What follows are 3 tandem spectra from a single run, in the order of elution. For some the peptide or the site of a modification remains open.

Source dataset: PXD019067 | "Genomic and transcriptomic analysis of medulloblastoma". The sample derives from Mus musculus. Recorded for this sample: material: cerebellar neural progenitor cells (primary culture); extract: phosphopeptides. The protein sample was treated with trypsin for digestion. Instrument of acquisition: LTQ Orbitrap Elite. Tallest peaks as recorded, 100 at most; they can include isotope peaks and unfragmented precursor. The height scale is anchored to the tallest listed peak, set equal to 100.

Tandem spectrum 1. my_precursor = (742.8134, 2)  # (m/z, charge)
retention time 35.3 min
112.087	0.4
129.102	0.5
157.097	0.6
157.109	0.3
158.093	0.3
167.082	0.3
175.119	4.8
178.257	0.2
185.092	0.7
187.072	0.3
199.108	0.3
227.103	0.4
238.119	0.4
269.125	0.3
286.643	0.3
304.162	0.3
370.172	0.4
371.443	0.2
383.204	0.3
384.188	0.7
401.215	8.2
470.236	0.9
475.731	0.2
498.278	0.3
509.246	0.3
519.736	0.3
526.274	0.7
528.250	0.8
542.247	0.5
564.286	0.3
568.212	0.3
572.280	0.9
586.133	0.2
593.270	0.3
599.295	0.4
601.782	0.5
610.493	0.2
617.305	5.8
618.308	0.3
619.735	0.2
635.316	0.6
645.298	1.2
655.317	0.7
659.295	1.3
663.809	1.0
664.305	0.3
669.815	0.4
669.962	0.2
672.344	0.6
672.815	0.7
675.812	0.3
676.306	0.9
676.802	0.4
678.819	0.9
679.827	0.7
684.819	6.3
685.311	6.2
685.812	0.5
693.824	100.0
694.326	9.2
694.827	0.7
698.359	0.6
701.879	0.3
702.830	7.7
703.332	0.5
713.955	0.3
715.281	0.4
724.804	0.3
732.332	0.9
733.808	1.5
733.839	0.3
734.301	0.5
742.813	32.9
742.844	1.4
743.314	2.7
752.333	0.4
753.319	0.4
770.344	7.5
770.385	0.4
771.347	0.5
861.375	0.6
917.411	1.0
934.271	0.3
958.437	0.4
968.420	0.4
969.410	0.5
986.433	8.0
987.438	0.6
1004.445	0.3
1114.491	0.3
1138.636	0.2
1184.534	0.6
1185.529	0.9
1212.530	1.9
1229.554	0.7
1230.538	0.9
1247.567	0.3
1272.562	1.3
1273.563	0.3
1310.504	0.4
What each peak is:
- 175.12: y1+ +R
- 304.16: y2+ +E
- 401.22: y3+ +P
- 568.21: y4+ +S(ph)
- 715.28: y5+ +F
- 185.09: b2+ +PS
- 370.17: b4+ +AN
- 526.27: b5+ +R
- 655.32: b6+ +E
- 770.34: b7+ +D
- 917.41: b8+ +F
- 1310.50: b11+ +S(ph)PE
- 157.11: y1-H2O+
- 158.09: y1-NH3+
- 383.20: y3-H2O+
- 384.19: y3-NH3+
- 470.24: y4-H3PO4+
- 617.31: y5-H3PO4+
- 732.33: y6-H3PO4+
- 861.38: y7-H3PO4+
- 601.78: y10-H3PO4++
- 645.30: y11-H3PO4++
- 167.08: b2-H2O+
- 238.12: b3-H2O+
- 509.25: b5-NH3+
- 752.33: b7-H2O+
- 753.32: b7-NH3+
- 986.43: b9-H3PO4+
- 542.25: b10-H3PO4++
- 1212.53: b11-H3PO4+
- 157.10: a2+
- 498.28: a5+
- 693.82: precursor-H3PO4++
- 733.81: precursor-H2O++
- 734.30: precursor-NH3++
- 742.81: precursor++
- 199.11: internal-PE-CO
- 227.10: internal-PE
- 112.09: imm(R-NH3)
- 618.31: y5-H3PO4+ isotope
- 694.33: precursor-H3PO4++ isotope
- 694.83: precursor-H3PO4++ 2nd isotope
- 743.31: precursor++ isotope
- 771.35: b7+ isotope
- 987.44: b9-H3PO4+ isotope
Peptide: PSANREDFS(ph)PER
Reliability: 0.90
Measured neutral mass: 1483.612 Da

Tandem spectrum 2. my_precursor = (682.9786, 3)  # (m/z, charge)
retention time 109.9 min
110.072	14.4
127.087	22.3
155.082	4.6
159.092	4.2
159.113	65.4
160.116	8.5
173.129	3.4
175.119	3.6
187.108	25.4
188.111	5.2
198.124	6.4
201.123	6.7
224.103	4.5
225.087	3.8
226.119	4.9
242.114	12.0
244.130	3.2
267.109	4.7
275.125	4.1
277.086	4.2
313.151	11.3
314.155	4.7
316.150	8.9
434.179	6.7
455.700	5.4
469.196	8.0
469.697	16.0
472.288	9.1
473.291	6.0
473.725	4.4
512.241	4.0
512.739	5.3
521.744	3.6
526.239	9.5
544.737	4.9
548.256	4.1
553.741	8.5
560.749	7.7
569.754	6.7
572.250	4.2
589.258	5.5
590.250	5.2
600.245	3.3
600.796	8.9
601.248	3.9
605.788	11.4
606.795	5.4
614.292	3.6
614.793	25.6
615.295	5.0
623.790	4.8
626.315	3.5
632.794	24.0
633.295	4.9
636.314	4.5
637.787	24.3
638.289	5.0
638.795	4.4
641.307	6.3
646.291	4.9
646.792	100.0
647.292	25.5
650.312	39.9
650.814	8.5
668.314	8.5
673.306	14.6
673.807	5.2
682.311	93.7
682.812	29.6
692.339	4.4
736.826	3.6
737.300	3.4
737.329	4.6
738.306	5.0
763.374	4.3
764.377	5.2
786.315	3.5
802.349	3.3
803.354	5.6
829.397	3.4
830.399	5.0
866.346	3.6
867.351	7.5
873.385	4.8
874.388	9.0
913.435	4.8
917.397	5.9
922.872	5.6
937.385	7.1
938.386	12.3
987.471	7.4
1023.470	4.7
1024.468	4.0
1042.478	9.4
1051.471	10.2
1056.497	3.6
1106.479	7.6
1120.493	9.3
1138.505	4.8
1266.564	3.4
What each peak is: no assignments
Peptide: none found
Measured neutral mass: 2045.914 Da

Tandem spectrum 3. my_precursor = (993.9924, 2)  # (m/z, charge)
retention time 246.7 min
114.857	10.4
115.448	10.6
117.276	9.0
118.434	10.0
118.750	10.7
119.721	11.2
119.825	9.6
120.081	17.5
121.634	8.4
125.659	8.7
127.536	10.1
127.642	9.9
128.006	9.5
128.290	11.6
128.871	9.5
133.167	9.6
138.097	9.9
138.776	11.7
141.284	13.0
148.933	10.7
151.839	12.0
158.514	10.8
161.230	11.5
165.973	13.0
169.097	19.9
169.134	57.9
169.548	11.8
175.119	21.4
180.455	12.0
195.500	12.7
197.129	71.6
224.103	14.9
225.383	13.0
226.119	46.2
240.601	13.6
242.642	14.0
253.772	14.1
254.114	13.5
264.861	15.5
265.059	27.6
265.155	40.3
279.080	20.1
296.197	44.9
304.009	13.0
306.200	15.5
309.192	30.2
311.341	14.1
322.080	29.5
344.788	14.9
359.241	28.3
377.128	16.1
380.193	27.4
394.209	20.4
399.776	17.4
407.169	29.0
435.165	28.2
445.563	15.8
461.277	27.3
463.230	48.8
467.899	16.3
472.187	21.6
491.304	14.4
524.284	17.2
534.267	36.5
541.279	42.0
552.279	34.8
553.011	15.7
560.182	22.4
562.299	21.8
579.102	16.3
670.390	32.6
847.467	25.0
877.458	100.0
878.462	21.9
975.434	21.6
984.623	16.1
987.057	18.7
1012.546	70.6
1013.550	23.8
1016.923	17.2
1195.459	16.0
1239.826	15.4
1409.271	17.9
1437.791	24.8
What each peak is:
- 265.16: y2+ +VF
- 461.28: y4+ +PV
- 1012.55: y10+
- 265.06: b2+ +S(ph)P
- 322.08: b3+ +G
- 435.17: b4+ +L
- 975.43: b9+
- 224.10: b3-H3PO4+
- 562.30: b6-H3PO4+
- 877.46: b9-H3PO4+
- 407.17: a4+
- 296.20: internal-PVV
- 380.19: internal-PPGQ
- 394.21: internal-PQPA
- 541.28: internal-PQPAF
- 552.28: internal-PPGQTA
- 120.08: imm(F)
- 878.46: b9-H3PO4+ isotope
- 1013.55: y10+ isotope
Peptide: S(ph)PGLPQPAFPPGQTAPVVF
Reliability: 0.85
Measured neutral mass: 1985.970 Da